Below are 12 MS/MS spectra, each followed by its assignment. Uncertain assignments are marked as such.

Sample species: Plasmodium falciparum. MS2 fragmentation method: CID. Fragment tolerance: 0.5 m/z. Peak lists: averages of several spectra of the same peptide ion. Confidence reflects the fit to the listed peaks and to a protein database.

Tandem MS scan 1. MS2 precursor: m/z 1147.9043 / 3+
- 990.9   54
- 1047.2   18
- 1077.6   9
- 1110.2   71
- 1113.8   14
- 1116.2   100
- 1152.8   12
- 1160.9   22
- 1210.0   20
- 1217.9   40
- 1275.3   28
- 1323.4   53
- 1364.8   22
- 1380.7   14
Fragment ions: {"y16++": 990.9, "y20++": 1210.0, "y22++": 1323.4, "b12": 1364.8, "y18-H3PO4++": 1047.2, "y20-H3PO4++ or b20-H2O++": 1160.9, "y21-H3PO4++ or b21-H2O++": 1217.9}
Rank 1: VLQNNDILLNNLPIDNYVLC[Carbamidomethyl]NAPS[Phospho]NQHKK
Certainty: 70%
Next best: VLQNNDILLNNLPIDNY[Phospho]VLC[Carbamidomethyl]NAPSNQHKK (15%)
Too few site-determining ions to place the modification firmly.

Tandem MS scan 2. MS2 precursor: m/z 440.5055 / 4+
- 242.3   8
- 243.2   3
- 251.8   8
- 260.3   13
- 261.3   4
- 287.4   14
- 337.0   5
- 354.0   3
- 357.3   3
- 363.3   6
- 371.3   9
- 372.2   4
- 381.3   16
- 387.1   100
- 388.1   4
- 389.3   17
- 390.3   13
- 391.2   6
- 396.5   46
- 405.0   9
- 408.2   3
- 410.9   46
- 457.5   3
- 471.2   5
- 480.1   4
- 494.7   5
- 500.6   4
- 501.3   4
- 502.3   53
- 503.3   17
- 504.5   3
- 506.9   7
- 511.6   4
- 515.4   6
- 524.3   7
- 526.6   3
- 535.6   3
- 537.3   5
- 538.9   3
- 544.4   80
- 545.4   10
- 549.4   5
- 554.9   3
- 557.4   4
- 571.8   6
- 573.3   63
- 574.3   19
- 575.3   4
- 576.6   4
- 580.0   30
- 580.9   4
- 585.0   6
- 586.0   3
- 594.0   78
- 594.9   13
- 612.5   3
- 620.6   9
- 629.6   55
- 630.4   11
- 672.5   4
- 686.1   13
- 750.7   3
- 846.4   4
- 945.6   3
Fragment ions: {"y2": 260.3, "y3": 389.3, "y4": 502.3, "y4++": 251.8, "y5": 573.3, "y5++": 287.4, "y6": 672.5, "b8++": 480.1, "b9++": 544.4, "b10++": 594.0, "b10+++": 396.5, "b11++": 629.6, "b12++": 686.1, "y3-H2O": 371.3, "b11-H2O++": 620.6, "b2 or y2-H2O": 242.3, "y4 M+1": 503.3, "y5 M+1": 574.3}
Rank 1: LQKPAKYEEVALEIK
Certainty: 99%
Next best: none found
Modifications: none

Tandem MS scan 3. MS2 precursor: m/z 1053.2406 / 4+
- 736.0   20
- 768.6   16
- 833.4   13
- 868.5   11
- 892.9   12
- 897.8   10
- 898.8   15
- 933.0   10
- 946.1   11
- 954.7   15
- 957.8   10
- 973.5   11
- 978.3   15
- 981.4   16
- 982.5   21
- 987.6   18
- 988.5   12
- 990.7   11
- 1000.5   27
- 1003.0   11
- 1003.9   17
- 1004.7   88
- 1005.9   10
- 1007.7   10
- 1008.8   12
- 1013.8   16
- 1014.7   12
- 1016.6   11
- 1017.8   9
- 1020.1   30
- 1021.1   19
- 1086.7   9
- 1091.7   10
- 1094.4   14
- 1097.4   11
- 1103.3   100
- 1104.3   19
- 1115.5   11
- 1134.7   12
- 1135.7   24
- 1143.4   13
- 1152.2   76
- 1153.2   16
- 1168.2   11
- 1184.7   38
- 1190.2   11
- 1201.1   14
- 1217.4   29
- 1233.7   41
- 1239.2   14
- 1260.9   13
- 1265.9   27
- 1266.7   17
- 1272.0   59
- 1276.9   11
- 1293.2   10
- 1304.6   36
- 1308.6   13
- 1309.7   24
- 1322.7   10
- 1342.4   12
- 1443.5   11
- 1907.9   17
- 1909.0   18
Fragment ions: {"y16++": 990.7, "y19++": 1152.2, "y19+++": 768.6, "y29+++": 1168.2, "y32+++": 1304.6, "b11": 1308.6, "b14++": 833.4, "b15++": 897.8, "b16": 1907.9, "b17++": 1003.0, "y31-H3PO4+++": 1233.7, "b16++ or y8-H2O": 954.7, "y19-H3PO4++ or y18++": 1103.3, "b16 M+1": 1909.0}
Rank 1: DALDFFIEDELKNDEIPLIEKS[Phospho]DDS[Phospho]EGNDKIINKK
Certainty: 90%
Next best: none found
Modifications: phosphorylation on S22 and phosphorylation on S25

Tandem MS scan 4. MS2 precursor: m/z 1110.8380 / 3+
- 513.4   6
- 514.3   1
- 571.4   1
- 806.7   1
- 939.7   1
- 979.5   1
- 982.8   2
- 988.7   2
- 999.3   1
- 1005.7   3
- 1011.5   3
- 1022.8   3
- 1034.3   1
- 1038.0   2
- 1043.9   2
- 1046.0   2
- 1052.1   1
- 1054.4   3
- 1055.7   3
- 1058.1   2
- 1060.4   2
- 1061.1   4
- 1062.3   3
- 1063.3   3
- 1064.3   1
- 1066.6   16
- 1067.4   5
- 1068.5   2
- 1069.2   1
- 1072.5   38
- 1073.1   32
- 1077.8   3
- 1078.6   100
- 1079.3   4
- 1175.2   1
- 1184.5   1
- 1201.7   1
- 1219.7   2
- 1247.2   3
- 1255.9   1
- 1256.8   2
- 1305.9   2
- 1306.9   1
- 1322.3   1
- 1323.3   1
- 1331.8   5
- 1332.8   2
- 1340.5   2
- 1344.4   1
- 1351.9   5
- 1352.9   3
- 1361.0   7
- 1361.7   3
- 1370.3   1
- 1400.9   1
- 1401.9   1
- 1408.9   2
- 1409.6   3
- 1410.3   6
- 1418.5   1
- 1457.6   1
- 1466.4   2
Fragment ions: {"y5": 513.4, "y11": 1219.7, "y29+++": 1073.1, "b25++": 1409.6, "y23-H3PO4++": 1247.2, "b25-H3PO4++": 1361.0, "b20-H3PO4++ or y10-H2O": 1072.5, "parent-H3PO4+++": 1078.6, "y5 M+1": 514.3}
Rank 1: NSSQHSVGSHSVS[Phospho]SQEHKKEHSTHDLPAGR
Certainty: 20%
Next best: NSSQHSVGSHSVSS[Phospho]QEHKKEHSTHDLPAGR (15%); NSSQHS[Phospho]VGSHSVSSQEHKKEHSTHDLPAGR (15%); NSSQHSVGSHS[Phospho]VSSQEHKKEHSTHDLPAGR (10%); something unlisted (40%)
Too few site-determining ions to place the modification firmly.

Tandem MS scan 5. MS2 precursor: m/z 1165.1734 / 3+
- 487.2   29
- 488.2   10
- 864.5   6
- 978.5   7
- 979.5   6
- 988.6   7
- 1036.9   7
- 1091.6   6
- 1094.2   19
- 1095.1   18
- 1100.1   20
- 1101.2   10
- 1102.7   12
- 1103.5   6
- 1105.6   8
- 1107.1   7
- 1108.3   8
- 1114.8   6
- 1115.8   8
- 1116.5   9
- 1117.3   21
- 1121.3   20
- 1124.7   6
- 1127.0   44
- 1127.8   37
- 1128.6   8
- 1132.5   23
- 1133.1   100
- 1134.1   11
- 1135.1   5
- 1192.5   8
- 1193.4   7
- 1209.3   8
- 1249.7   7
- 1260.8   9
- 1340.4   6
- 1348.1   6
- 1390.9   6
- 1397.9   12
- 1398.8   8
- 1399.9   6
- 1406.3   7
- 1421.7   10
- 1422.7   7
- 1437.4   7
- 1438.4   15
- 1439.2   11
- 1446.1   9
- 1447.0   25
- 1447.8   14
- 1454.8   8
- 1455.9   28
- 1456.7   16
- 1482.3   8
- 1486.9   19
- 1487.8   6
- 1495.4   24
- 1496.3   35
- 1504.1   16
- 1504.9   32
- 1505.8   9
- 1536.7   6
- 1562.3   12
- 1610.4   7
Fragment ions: {"y4": 487.2, "y7": 864.5, "y8": 978.5, "y9": 1091.6, "y10": 1192.5, "y12": 1421.7, "b17++": 1036.9, "b18++": 1094.2, "b27++": 1610.4, "y26-H2O++": 1562.3, "b12-NH3": 1437.4, "b19-H3PO4++": 1102.7, "b21-H2O++": 1249.7, "b23-H3PO4++": 1348.1, "b25-H2O++": 1495.4, "b28+++ or y28-H2O+++": 1116.5, "b10-NH3 or b21-H3PO4++": 1209.3, "b25++ or b26-H3PO4++": 1504.1, "parent-H3PO4+++": 1132.5, "y8 M+1": 979.5, "y12 M+1": 1422.7}
Rank 1: KGS[Phospho]NNS[Phospho]NINHDIYNNNINDTINYTIPDQK
Certainty: 40%
Next best: KGSNNS[Phospho]NINHDIY[Phospho]NNNINDTINYTIPDQK (35%); KGS[Phospho]NNSNINHDIY[Phospho]NNNINDTINYTIPDQK (20%)
Too few site-determining ions to place the modification firmly.

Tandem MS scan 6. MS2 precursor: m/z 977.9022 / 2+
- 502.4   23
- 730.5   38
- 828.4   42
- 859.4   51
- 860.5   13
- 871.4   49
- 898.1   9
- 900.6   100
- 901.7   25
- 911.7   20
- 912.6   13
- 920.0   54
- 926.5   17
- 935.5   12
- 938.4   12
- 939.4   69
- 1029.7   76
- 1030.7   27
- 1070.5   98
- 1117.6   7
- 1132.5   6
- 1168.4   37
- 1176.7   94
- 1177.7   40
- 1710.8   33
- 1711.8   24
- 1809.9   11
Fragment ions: {"y4": 502.4, "y6": 730.5, "y8": 900.6, "y9": 1029.7, "y10": 1176.7, "b7": 926.5, "b9": 1168.4, "b7-H3PO4": 828.4, "b9-H3PO4": 1070.5, "b15-H3PO4": 1710.8, "y8 M+1": 901.7, "y9 M+1": 1030.7, "y10 M+1": 1177.7, "b15-H3PO4 M+1": 1711.8}
Rank 1: T[Phospho]GS[Phospho]DEEFEIGDILEIK
Certainty: 90%
Next best: none found
Modifications: phosphorylation on T1 and phosphorylation on S3

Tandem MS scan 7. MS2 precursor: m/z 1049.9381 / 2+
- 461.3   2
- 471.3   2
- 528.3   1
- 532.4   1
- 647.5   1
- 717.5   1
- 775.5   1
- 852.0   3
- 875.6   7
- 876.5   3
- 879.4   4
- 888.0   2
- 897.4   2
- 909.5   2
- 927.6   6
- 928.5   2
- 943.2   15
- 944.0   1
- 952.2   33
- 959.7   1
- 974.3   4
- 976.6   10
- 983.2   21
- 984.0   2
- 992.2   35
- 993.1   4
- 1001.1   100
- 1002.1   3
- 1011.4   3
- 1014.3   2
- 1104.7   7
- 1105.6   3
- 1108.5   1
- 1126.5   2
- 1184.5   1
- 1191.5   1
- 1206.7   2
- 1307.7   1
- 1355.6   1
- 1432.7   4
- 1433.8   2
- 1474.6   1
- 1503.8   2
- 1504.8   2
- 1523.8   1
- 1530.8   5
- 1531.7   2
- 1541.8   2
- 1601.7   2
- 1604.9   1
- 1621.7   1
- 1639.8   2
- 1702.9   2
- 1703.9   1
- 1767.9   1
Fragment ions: {"y9": 875.6, "y10": 976.6, "y12": 1104.7, "y16": 1530.8, "y18++": 852.0, "y16-H3PO4": 1432.7, "y17-H3PO4": 1503.8, "y18-H3PO4": 1604.9, "b6-H3PO4": 471.3, "b7-H3PO4": 528.3, "b10-H3PO4": 897.4, "b13-H3PO4": 1126.5, "b16-H3PO4": 1355.6, "b19-H3PO4": 1639.8, "b20-H3PO4": 1767.9, "parent-H3PO4++": 1001.1, "y9 M+1": 876.5, "y16-H3PO4 M+1": 1433.8, "y17-H3PO4 M+1": 1504.8, "y16 M+1": 1531.7}
Rank 1: GAS[Phospho]TTAGS[Phospho]TTGATTGANAVQSK
Certainty: 45%
Next best: GAS[Phospho]TTAGST[Phospho]TGATTGANAVQSK (20%); GAS[Phospho]TTAGSTT[Phospho]GATTGANAVQSK (15%); GAST[Phospho]TAGS[Phospho]TTGATTGANAVQSK (10%)
Too few site-determining ions to place the modification firmly.

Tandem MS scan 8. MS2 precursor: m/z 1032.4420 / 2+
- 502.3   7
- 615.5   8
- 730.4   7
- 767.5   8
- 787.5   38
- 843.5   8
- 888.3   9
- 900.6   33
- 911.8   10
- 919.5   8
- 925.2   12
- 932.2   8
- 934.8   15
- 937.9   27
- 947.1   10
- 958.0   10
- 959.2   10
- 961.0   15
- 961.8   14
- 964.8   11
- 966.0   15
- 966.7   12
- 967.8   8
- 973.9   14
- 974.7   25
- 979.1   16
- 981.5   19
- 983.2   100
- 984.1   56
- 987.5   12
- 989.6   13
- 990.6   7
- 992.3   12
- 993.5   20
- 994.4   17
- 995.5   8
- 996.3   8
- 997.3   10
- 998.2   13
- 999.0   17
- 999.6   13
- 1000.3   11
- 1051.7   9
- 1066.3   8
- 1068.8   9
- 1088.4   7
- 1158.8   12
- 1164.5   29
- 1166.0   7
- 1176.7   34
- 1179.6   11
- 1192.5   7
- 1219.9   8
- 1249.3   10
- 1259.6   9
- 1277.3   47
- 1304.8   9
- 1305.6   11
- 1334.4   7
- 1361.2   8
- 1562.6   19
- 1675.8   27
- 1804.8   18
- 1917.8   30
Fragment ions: {"y4": 502.3, "y5": 615.5, "y6": 730.4, "y7": 787.5, "y8": 900.6, "y10": 1176.7, "y16++": 937.9, "b7": 888.3, "b9": 1164.5, "b10": 1277.3, "b11": 1334.4, "b13": 1562.6, "b14": 1675.8, "b15": 1804.8, "b16": 1917.8, "y10-H2O": 1158.8, "b10-H3PO4": 1179.6, "parent-H3PO4++": 983.2}
Rank 1: [Acetyl]-M[Oxidation]TGS[Phospho]DEEFEIGDILEIK
Certainty: 65%
Next best: [Acetyl]-M[Oxidation]T[Phospho]GSDEEFEIGDILEIK (35%)
Too few site-determining ions to place the modification firmly.

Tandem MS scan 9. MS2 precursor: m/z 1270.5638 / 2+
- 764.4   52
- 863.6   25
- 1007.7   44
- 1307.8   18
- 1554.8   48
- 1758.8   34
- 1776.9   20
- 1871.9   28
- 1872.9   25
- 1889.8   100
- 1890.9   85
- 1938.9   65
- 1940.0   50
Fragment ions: {"y6": 764.4, "y7": 863.6, "y9": 1007.7, "y13": 1554.8, "b15": 1776.9, "b16": 1889.8, "b15-H2O": 1758.8, "b16-H2O": 1871.9, "b17-H3PO4": 1938.9, "b16 M+1": 1890.9, "b17-H3PO4 M+1": 1940.0}
Rank 1: FITFNTFDNHS[Phospho]EGSVIFPMEK
Certainty: 45%
Next best: FITFNT[Phospho]FDNHSEGSVIFPMEK (20%); FIT[Phospho]FNTFDNHSEGSVIFPMEK (20%)
Too few site-determining ions to place the modification firmly.

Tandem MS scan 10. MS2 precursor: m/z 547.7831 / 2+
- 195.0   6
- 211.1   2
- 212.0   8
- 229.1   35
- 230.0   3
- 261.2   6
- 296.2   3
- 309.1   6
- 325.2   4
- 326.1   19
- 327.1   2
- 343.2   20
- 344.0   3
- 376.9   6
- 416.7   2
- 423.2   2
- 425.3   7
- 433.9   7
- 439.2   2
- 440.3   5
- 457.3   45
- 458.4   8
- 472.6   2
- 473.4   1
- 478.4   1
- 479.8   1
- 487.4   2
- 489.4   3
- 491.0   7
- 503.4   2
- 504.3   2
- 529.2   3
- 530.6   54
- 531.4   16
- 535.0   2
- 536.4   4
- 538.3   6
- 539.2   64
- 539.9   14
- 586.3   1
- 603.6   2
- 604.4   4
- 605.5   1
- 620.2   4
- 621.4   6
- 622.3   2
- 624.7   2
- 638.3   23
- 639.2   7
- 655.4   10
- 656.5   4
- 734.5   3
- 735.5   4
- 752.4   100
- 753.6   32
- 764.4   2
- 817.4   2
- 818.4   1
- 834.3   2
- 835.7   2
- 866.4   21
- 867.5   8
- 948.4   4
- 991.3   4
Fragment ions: {"y2": 261.2, "y4": 457.3, "y6": 655.4, "y7": 752.4, "y8": 866.4, "y8++": 433.9, "y9++": 491.0, "b2": 229.1, "b3": 343.2, "b6": 638.3, "b8": 834.3, "b9": 948.4, "y7-H2O": 734.5, "b2-H2O": 211.1, "b2-NH3": 212.0, "b3-H2O": 325.2, "b3-NH3": 326.1, "b4-NH3": 423.2, "b6-H2O": 620.2, "b8-NH3": 817.4, "parent-H2O++": 539.2, "y4 M+1": 458.4, "b6 M+1": 639.2, "y6 M+1": 656.5, "y7 M+1": 753.6, "b8-NH3 M+1": 818.4, "y8 M+1": 867.5}
Rank 1: NNNPPTPVNK
Certainty: 99%
Next best: none found
Modifications: none

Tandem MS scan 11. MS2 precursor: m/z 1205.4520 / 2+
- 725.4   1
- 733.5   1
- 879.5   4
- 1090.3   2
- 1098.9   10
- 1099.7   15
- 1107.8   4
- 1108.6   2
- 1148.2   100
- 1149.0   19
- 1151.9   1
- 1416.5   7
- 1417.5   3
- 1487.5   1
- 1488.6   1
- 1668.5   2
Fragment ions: {"y12": 1416.5, "b6-NH3": 725.4, "y12 M+1": 1417.5}
Rank 1: QNEKEIT[Phospho]AS[Phospho]EEEEGEGEGER
Certainty: 60%
Next best: something unlisted (40%)

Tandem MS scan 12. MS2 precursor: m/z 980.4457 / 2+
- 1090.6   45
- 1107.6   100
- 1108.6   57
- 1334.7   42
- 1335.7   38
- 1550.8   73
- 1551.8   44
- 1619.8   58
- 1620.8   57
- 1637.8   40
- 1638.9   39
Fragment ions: {"y10": 1107.6, "y12": 1334.7, "y14": 1550.8, "y15-H3PO4": 1619.8, "y10 M+1": 1108.6, "y12 M+1": 1335.7, "y14 M+1": 1551.8, "y15-H3PO4 M+1": 1620.8}
Rank 1: NKS[Phospho]SENIQSNNVSMISK
Certainty: 65%
Next best: NKSS[Phospho]ENIQSNNVSMISK (25%); something unlisted (10%)
Too few site-determining ions to place the modification firmly.